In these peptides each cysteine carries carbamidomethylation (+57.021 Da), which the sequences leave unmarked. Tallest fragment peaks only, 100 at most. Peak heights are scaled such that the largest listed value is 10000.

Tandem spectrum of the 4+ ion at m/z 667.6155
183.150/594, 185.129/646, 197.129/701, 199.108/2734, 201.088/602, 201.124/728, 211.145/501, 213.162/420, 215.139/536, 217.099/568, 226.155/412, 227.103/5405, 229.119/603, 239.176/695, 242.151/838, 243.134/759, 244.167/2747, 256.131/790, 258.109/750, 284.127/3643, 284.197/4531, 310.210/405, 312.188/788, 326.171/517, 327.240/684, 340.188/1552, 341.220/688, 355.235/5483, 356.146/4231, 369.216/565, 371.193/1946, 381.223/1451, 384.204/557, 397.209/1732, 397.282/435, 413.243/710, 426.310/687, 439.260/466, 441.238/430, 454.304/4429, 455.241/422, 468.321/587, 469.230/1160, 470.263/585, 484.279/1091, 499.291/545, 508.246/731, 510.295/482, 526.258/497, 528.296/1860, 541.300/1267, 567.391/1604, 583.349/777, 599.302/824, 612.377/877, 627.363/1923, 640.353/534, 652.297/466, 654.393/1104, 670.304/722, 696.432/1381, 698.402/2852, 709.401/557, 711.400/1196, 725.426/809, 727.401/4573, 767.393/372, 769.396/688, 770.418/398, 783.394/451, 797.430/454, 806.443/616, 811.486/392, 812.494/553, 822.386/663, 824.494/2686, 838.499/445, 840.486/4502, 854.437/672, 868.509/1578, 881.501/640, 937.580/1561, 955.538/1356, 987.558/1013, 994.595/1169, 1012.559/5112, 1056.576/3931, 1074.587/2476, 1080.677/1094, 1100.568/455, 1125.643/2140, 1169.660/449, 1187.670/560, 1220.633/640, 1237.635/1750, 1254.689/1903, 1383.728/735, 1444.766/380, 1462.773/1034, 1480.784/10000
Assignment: KLGAELDLFSIPEELGSGLAVFHPK (confidence 0.99)
PTMs: none; Formula: C124H195N29O36; Calculated mass: 2666.4320 Da; Error: +0.4 ppm; Explained intensity: 61%; Backbone bonds with an ion: 19 of 24; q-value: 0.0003; From protein: Threonine--tRNA ligase (thrS1, A0ABY3ZA50); Organism: Streptomyces rimosus; Measured neutral mass: 2666.433 Da; Residues the ladder does not order: K1-E5, P24-K25
Annotation: 183.150 = int(IP-CO); 185.129 = int(LA); 199.108 = int(PE-CO); 201.088 = int(AE); 201.124 = int(SI); 211.145 = int(IP); 215.139 = int(EL-CO); 226.155 = y(2)-H2O; 227.103 = int(PE); 229.119 = int(LD); 242.151 = int(LGA); 243.134 = int(EL); 244.167 = y(2); 258.109 = int(GAE); 284.197 = int(LAV); 340.188 = int(IPE); 341.220 = int(GLAV); 356.146 = int(PEE); 371.193 = int(LGAE); 381.223 = y(3); 384.204 = int(VFH); 455.241 = int(AVFH); 469.230 = int(IPEE); 499.291 = b(5); 528.296 = y(4); 612.377 = b(6); 627.363 = y(5); 698.402 = y(6); 727.401 = b(7); 797.430 = y(15)²⁺; 811.486 = y(7); 812.494 = a(8); 840.486 = b(8); 868.509 = y(8); 955.538 = y(9); 987.558 = b(9); 1012.559 = y(10); 1056.576 = b(10)-H2O; 1074.587 = b(10); 1125.643 = y(11); 1169.660 = b(11)-H2O; 1187.670 = b(11); 1254.689 = y(12); 1383.728 = y(13); 1462.773 = y(14)-H2O; 1480.784 = y(14)

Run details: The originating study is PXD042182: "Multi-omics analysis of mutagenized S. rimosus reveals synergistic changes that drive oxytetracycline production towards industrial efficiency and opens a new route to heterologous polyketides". Organism of origin: Streptomyces rimosus subsp. rimosus. The sample: material: cells. The peptides result from digestion with trypsin. The mass spectrometer was Q Exactive HF. Where isotope peaks gave a fragment's charge, it was converted to its singly charged m/z.